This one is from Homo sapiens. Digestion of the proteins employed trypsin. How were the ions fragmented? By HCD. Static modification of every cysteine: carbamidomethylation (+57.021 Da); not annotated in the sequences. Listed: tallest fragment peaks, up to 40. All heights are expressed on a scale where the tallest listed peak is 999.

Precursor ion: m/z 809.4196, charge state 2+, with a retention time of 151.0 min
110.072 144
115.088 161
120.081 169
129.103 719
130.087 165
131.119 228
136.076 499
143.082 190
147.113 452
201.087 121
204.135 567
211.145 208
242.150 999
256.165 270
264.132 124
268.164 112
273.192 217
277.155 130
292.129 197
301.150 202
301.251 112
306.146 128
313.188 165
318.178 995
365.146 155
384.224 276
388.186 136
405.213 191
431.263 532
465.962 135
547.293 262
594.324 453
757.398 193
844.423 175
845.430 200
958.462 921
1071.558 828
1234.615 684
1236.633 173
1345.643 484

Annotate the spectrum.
{"y1": 147.113, "y2": 204.135, "y3": 318.178, "y4": 431.263, "y5": 594.324, "y6": 757.398, "y7": 844.423, "y8": 958.462, "y9": 1071.558, "y10": 1234.615, "b2": 143.082, "b3": 256.165, "b4": 384.224, "b5": 547.293, "y1-H2O": 129.103, "y1-NH3": 130.087, "y3-NH3": 301.150, "y11-NH3": 1345.643, "a2": 115.088, "int. IQ": 242.150, "int. YI": 277.155, "int. QY": 292.129, "int. AIQ": 313.188, "int. NSY": 365.146, "int. IQY": 405.213, "Y immonium": 136.076}

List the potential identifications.
AAIQYINSYYINGK (confident, 99%)

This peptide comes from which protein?
Ubiquitin carboxyl-terminal hydrolase 34 (USP34, Q70CQ2), residues 1116 to 1129.

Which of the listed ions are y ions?
y1, y2, y3, y4, y5, y6, y7, y8, y9 and y10.